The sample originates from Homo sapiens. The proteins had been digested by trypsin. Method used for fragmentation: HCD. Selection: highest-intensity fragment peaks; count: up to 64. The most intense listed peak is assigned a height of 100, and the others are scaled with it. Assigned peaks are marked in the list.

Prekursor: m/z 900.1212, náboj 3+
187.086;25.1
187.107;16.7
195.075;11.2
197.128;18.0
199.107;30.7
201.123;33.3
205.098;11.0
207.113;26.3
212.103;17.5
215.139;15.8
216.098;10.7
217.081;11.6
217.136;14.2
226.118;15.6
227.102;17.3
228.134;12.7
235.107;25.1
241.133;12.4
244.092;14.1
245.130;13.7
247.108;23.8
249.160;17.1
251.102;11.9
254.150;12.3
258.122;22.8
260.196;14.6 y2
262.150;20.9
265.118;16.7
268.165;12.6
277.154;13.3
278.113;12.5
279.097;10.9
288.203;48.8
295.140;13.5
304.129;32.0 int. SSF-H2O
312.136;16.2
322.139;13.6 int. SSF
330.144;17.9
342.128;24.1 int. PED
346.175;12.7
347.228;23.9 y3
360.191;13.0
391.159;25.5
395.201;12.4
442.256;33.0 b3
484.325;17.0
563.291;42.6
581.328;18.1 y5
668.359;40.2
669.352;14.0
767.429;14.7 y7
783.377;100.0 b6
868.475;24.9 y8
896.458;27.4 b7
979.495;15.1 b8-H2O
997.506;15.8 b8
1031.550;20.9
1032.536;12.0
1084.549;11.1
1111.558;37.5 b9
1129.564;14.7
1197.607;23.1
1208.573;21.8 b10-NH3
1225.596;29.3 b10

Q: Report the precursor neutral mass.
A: First m/z − 1.00728, then × 3: 2697.342 Da.

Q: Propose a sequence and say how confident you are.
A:
1. WVRPEDLTNNPTMIYTVSSFSIK (0.99)